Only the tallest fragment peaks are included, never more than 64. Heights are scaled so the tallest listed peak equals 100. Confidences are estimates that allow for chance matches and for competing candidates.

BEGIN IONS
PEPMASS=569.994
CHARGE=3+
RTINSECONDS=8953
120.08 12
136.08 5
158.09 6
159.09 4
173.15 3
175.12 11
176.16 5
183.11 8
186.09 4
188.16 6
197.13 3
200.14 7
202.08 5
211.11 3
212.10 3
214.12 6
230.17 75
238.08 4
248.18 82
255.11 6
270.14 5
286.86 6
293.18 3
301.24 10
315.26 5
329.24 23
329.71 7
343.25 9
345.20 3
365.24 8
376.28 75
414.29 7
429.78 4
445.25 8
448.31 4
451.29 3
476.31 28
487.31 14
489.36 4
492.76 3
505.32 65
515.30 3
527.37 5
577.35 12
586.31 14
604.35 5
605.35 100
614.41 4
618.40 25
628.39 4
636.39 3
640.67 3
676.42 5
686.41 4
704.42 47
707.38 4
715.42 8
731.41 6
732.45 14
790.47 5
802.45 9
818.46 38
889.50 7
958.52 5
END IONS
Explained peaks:
imm(F) 120.08
int(NA-CO) 158.09
int(NA) 186.09
int(SN) 202.08
int(VN) 214.12
cleaved tag 230.17
a1 301.24
b1 329.24
y1 376.28
a2 448.31
b2 476.31
y2-H2O 487.31
y2 505.32
a3 577.35
b3 605.35
y3 618.40
a4 676.42
b4-H2O 686.41
b4 704.42
y4-NH3 715.42
y4 732.45
a5 790.47
y5-NH3 802.45
b5 818.46
b6 889.50
b7-H2O 958.52
Ranked matches:
1) (tmt)-VFEVNASNLEK(tmt) (99%)
Molecular formula: C71[13C]8H128N16[15N]2O23
Calculated monoisotopic mass: 1706.9609 Da
Intensity explained: 69%
Bond coverage: 10 of 10
Residues the ladder does not order: none

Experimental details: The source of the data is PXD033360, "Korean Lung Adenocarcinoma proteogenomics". The sample derives from Homo sapiens. Recorded for this sample: material: lung tissue; clinical group: never-smoker lung adenocarcinoma without EGFR or ALK alteration; extract: tryptic peptides, high-pH reversed-phase fraction, global proteome; fraction: 23. For digestion, trypsin was used. Spectra from Q Exactive, fragmentation method HCD.